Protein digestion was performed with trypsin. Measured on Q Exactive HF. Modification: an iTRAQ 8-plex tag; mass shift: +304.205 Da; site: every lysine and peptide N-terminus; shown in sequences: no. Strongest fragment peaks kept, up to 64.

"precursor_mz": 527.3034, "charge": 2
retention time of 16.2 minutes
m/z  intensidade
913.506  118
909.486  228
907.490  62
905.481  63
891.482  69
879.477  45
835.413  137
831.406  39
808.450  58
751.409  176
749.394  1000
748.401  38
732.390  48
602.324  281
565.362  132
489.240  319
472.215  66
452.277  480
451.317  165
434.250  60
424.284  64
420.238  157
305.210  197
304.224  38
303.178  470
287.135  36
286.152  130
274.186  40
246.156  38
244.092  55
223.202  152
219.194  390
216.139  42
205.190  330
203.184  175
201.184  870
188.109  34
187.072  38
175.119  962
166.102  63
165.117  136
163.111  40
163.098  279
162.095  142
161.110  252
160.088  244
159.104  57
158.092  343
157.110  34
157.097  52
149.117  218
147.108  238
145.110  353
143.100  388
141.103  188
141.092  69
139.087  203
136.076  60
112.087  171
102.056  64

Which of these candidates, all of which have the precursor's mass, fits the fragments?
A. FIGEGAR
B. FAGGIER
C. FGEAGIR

Result: A, FIGEGAR.

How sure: 95%
Annotation: imm E 102.056, imm R-NH3 112.087, y1-NH3 158.092, y1 175.119, int. GEG 244.092, y2 246.156, y3-NH3 286.152, y3 303.178, intact tag 305.210, a1 424.284, b1 452.277, y5-NH3 472.215, y5 489.240, b2 565.362, y6 602.324, b5 808.450, b6 879.477